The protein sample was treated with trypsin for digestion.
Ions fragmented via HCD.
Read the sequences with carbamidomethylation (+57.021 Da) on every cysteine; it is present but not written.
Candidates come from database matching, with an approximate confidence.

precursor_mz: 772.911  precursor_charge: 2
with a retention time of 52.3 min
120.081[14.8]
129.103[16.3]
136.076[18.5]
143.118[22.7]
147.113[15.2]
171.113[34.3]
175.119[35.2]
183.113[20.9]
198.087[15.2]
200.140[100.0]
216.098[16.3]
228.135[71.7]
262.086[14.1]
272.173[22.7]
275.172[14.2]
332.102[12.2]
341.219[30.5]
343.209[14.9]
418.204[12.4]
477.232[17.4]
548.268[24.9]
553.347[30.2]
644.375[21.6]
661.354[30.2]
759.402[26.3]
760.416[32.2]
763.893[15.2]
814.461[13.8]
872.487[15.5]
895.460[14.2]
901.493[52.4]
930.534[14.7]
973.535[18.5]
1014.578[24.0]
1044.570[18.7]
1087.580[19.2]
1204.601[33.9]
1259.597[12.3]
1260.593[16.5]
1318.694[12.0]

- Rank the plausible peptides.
  NLICNGLVLASDGAK, 99%

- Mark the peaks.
  y1-H2O = 129.103, y1 = 147.113, a2 = 200.140, b2 = 228.135, y3 = 275.172, internal-CNG = 332.102, b3 = 341.219, y5 = 477.232, y6 = 548.268, y7 = 661.354, y8 = 760.416, y10 = 930.534, y11 = 1044.570, y12 = 1204.601
Probable co-eluting peptide: AVVNM(ox)ISFNPIAPR, charge 2, m/z 772.92; its peaks: b2 = 171.113, y1 = 175.119, y2 = 272.173, y3 = 343.209, y5 = 553.347, y7 = 814.461, y8 = 901.493, y9 = 1014.578